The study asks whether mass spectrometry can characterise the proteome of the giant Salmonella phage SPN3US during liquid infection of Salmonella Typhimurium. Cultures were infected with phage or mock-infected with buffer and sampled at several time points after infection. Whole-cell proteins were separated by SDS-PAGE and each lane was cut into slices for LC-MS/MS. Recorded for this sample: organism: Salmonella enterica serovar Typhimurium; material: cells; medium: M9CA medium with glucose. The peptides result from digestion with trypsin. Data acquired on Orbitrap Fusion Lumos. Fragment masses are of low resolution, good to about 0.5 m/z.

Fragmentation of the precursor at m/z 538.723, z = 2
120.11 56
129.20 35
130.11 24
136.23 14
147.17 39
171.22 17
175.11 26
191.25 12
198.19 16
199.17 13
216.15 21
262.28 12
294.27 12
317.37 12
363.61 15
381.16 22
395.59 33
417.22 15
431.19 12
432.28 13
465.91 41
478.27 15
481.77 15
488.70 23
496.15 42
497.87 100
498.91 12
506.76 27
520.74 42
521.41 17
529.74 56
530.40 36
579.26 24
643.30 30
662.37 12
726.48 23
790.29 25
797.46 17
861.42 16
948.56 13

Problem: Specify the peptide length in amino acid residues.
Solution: Number of residues: 9.

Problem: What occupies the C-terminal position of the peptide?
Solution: Lysine [K].

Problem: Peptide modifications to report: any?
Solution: Yes; oxidation on M5 and oxidation on M8.

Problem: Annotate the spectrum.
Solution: 147.17 [y1 +K] | 294.27 [y2 +M(+15.99)] | 381.16 [y3 +S] | 496.15 [y4 +D] | 643.30 [y5 +M(+15.99)] | 790.29 [y6 +F] | 395.59 [y6²⁺] | 861.42 [y7 +A] | 431.19 [y7²⁺] | 948.56 [y8 +S] | 216.15 [b2 +QS] | 129.20 [y1-H2O] | 478.27 [y4-H2O] | 198.19 [b2-H2O] | 417.22 [b4-NH3] | 529.74 [parent-H2O²⁺] | 120.11 [immonium F]

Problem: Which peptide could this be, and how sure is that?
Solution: QSAFM(+15.99)DSM(+15.99)K [very strong]

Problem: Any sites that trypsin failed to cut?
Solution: No missed sites.

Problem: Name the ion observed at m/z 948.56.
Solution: It is y8 at m/z 948.56: the last 8 residues (SAFMDSMK), charge 1+.

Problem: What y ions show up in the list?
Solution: y1, y2, y3, y4, y5, y6, y7 and y8.

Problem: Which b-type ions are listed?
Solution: b2.